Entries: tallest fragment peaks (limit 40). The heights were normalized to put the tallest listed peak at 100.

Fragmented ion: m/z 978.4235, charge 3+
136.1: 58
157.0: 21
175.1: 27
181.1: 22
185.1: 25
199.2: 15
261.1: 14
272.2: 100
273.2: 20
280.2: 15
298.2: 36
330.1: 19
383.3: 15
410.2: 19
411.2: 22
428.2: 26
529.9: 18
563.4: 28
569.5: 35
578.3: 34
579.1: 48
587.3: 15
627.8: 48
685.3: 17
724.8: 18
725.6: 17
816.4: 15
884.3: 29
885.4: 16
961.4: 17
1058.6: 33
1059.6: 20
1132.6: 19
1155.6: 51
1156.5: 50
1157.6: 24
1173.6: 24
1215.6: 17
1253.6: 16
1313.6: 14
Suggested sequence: SPLLSAS(+79.97)HSGNVT(+79.97)PTAPPYLQESS(+79.97)PR [less likely]; else SPLLSASHS(+79.97)GNVT(+79.97)PTAPPYLQESS(+79.97)PR [less likely]; else SPLLS(+79.97)ASHSGNVT(+79.97)PTAPPYLQESS(+79.97)PR [less likely]
Too few site-determining ions to place the modification firmly.
Precursor neutral mass: 2932.249 Da
Peak identities (top candidate):
136.1: 58 <immonium Y>
157.0: 21 <a2 or y1-H2O>
175.1: 27 <y1>
181.1: 22 <n/a>
185.1: 25 <b2>
199.2: 15 <n/a>
261.1: 14 <n/a>
272.2: 100 <y2>
273.2: 20 <n/a>
280.2: 15 <b3-H2O>
298.2: 36 <b3>
330.1: 19 <n/a>
383.3: 15 <a4>
410.2: 19 <n/a>
411.2: 22 <b4>
428.2: 26 <y4-H3PO4 or b8-H2O++>
529.9: 18 <y9-H3PO4++>
563.4: 28 <n/a>
569.5: 35 <b6>
578.3: 34 <n/a>
579.1: 48 <y9++>
587.3: 15 <n/a>
627.8: 48 <n/a>
685.3: 17 <y6-H3PO4>
724.8: 18 <n/a>
725.6: 17 <n/a>
816.4: 15 <n/a>
884.3: 29 <n/a>
885.4: 16 <n/a>
961.4: 17 <y8-H3PO4>
1058.6: 33 <y9-H3PO4>
1059.6: 20 <n/a>
1132.6: 19 <b12-H3PO4>
1155.6: 51 <y10-H3PO4 or b22-H3PO4++>
1156.5: 50 <y9>
1157.6: 24 <y9 iso1>
1173.6: 24 <n/a>
1215.6: 17 <n/a>
1253.6: 16 <y10>
1313.6: 14 <b13-H3PO4>

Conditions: Organism: Mus musculus. Acquisition instrument: Orbitrap Fusion Lumos. MS2 resolution: low (0.5 m/z tolerance).